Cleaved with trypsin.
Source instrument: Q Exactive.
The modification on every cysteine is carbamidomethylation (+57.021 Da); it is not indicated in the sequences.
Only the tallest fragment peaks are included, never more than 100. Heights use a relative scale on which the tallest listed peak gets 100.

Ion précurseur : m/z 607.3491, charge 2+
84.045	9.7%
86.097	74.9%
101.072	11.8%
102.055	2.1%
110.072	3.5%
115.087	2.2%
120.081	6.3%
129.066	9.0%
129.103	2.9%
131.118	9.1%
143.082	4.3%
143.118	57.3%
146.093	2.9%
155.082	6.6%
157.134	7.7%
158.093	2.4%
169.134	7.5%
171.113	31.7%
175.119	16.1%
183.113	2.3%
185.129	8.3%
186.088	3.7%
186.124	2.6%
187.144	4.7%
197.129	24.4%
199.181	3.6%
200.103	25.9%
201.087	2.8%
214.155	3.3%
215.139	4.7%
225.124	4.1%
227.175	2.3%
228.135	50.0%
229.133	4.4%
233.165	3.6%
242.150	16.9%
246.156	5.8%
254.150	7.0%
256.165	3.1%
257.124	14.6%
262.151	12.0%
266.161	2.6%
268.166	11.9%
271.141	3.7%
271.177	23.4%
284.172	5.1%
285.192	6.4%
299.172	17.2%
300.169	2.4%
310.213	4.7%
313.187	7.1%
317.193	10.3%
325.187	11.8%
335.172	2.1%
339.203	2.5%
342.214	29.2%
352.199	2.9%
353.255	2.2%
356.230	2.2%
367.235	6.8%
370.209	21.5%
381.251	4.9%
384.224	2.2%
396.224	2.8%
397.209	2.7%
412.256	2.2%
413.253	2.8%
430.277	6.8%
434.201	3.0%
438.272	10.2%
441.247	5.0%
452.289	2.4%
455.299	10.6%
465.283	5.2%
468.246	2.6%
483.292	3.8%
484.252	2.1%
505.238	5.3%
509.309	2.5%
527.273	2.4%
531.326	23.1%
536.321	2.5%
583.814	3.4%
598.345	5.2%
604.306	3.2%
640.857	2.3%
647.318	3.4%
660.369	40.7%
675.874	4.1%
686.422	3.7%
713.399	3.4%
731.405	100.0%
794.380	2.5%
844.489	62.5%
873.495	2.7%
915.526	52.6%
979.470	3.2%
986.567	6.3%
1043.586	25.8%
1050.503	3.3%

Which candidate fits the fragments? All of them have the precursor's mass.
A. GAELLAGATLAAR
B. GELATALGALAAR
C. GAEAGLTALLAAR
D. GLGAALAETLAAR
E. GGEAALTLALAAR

D: GLGAALAETLAAR. Count of matched b and y ions: 6 for A, 4 for B, 5 for C, 16 for D and 4 for E.

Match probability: 99%
Identified fragments:
y1+: 175.119
y2+: 246.156
y3+: 317.193
y4+: 430.277
y5+: 531.326
y6+: 660.369
y7+: 731.405
y8+: 844.489
y9+: 915.526
y10+: 986.567
y11+: 1043.586
b2+: 171.113
b3+: 228.135
b4+: 299.172
b5+: 370.209
b6+: 483.292
y1-NH3+: 158.093
y3-NH3+: 300.169
y4-NH3+: 413.253
y7-H2O+: 713.399
b5-H2O+: 352.199
b6-H2O+: 465.283
b7-H2O+: 536.321
a2+: 143.118
a4+: 271.177
a5+: 342.214
a6+: 455.299
parent-H2O++: 598.345
int GA-CO: 101.072
int AA-CO: 115.087
int GA: 129.066
int AA: 143.082
int AL-CO: 157.134
int AL: 185.129
int TL-CO: 187.144
int TL-H2O: 197.129
int GAA: 200.103
int AE: 201.087
int TL: 215.139
int AAL: 256.165
int LGAA: 313.187
immonium E-H2O: 84.045
immonium L/I: 86.097
immonium E: 102.055
Probably mixed in: IQLTLAQAGQFYAEHK, charge 3, m/z 606.66; its peaks: b2+ 242.150, y2+ 284.172, y4+ 484.252, y5+ 647.318, y6+ 794.380, y8+ 979.470, y9+ 1050.503